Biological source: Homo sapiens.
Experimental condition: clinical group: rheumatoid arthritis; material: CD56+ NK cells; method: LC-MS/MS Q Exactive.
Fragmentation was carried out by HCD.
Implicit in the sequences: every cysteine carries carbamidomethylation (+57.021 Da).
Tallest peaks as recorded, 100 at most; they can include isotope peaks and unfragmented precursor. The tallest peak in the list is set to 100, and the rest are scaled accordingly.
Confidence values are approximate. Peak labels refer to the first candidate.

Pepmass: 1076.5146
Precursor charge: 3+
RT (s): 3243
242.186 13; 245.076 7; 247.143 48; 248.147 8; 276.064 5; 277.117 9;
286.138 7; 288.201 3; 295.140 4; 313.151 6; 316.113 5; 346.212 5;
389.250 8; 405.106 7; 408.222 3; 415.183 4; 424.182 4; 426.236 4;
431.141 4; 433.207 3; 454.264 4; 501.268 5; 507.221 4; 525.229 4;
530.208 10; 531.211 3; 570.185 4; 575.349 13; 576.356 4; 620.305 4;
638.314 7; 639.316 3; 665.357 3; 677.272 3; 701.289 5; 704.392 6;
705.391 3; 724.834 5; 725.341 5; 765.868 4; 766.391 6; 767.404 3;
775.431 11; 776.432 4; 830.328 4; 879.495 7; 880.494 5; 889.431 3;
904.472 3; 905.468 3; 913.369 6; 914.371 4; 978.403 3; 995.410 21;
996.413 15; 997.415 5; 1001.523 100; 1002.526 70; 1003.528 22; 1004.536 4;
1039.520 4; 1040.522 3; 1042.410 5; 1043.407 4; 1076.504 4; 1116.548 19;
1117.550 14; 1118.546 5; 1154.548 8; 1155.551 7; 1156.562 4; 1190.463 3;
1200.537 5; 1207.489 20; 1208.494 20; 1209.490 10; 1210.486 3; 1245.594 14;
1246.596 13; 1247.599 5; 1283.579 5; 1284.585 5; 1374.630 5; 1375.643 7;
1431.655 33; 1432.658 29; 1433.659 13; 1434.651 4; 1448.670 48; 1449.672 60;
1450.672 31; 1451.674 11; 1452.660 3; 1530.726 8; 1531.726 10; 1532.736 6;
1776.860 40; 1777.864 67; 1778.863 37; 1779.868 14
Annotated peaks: y2 = 288.201; y3 = 389.250; y5 = 575.349; y6 = 704.392; y7 = 775.431; y8 = 904.472; y9 = 1001.523; y9++ = 501.268; y10 = 1116.548; y11 = 1245.594; y12 = 1374.630; y13 = 1431.655; y14 = 1530.726; y14++ = 765.868; y16 = 1776.860; precursor+++ = 1076.504; internal-VGE = 286.138; internal-GEE = 316.113; internal-VFV = 346.212; internal-VGEE = 415.183; internal-GEED = 431.141; internal-FVGE = 433.207; y5 13C = 576.356; y6 13C = 705.391; y7 13C = 776.432; y8 13C = 905.468; y9 13C = 1002.526; y9 13C2 = 1003.528; y9 13C3 = 1004.536; y10 13C = 1117.550; y10 13C2 = 1118.546; y11 13C = 1246.596; y11 13C2 = 1247.599; y12 13C = 1375.643; y13 13C = 1432.658; y13 13C2 = 1433.659; y13 13C3 = 1434.651; y14 13C = 1531.726; y14 13C2 = 1532.736; y16 13C = 1777.864; y16 13C2 = 1778.863; y16 13C3 = 1779.868
Interpretation: (ac)-SGDYIDSSWELRVFVGEEDPEAESVTLR
Conf.: 90%
Mass error: +8.6 ppm; Share of listed intensity explained: 55%; Cleavages seen: 13 of 27; Protein match: Fermitin family homolog 3 (FERMT3, Q86UX7); Precursor neutral mass: 3226.522 Da; Residues the ladder does not order: S1-R12, V13-F14, S24-V25, L27-R28